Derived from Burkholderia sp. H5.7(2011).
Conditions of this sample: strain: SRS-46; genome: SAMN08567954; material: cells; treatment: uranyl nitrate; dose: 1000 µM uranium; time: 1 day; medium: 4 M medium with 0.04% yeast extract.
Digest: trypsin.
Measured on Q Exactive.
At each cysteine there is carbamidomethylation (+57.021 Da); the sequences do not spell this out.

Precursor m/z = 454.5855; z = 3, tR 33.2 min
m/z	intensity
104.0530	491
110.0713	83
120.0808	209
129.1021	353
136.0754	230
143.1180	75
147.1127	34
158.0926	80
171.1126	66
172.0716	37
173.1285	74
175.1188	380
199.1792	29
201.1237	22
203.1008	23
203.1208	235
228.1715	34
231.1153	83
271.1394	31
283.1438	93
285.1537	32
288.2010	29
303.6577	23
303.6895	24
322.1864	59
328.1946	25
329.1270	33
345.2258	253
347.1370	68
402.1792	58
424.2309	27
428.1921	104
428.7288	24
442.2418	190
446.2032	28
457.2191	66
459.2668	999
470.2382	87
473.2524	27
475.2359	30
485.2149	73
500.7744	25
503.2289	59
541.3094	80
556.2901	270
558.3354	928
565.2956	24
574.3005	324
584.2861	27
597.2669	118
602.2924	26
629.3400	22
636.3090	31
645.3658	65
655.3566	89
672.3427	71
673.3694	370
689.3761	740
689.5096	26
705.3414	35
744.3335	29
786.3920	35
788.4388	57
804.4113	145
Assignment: VKGGMTVMVNGIR
Confidence in the match: good
Also possible: n/a
Chemical formula: C57H104N18O16S2 | Precursor error: +2.0 ppm | Backbone bonds with an ion: 9 of 12 | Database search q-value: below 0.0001 | Neutral mass: 1360.735 Da
Matched peaks:
- y_1, 175.12
- y_2, 288.20
- y_3, 345.23
- y_4, 459.27
- y_5, 558.34
- y_6, 689.38
- y_7, 788.44
- b_2, 228.17
- b_5, 473.25
- b_6, 574.30
- b_7, 673.37
- b_8, 804.41
- y_1-NH3, 158.09
- y_3-NH3, 328.19
- y_4-NH3, 442.24
- y_5-NH3, 541.31
- y_6-NH3, 672.34
- b_6-H2O, 556.29
- b_7-H2O, 655.36
- b_8-H2O, 786.39
- internal-GI-CO, 143.12
- internal-GI, 171.11
- internal-NG, 172.07
- internal-TV-CO, 173.13
- internal-TV, 201.12
- internal-VM-CO, 203.12
- internal-VM, 231.12
- internal-VNG, 271.14
- internal-NGI, 285.15
- internal-GGMT, 347.14
- internal-MVNG, 402.18
- Imm-M, 104.05